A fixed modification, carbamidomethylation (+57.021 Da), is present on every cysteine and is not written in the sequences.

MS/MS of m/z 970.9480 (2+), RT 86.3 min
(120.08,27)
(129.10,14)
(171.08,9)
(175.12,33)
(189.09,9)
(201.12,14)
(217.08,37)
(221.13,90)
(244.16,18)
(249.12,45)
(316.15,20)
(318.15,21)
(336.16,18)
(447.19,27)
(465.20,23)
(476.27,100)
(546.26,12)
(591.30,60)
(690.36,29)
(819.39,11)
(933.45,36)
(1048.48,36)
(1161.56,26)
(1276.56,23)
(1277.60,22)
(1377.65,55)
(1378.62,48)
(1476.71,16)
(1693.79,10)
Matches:
  TFSEVTDLDNEVN[Deamidated]GMLR: 0.99
PTMs: deamidation on N13
Monoisotopic mass: 1939.8833 Da
Precursor mass error: -1.0 ppm
Share of listed intensity explained: 85%
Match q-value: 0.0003
From protein: Laminin subunit gamma-1 (Lamc1, F1MAA7)
Protein's organism: Rattus norvegicus
Neutral mass: 1939.881 Da
Order taken from the database: T1-F2, G14-L16
Explained peaks:
  120.08 imm(F)
  175.12 y1+
  189.09 SE-CO internal
  217.08 SE internal
  221.13 a2+
  249.12 b2+
  316.15 SEV internal
  318.15 b3-H2O+
  336.16 b3+
  447.19 b4-H2O+
  465.20 b4+
  476.27 y4+
  546.26 b5-H2O+
  591.30 y5+
  690.36 y6+
  819.39 y7+
  933.45 y8+
  1048.48 y9+
  1161.56 y10+
  1276.56 y11+
  1377.65 y12+
  1476.71 y13+

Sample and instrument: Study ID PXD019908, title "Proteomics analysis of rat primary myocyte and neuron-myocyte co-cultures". The sample was sourced from Rattus norvegicus. The protease used was trypsin. MS used: Q Exactive.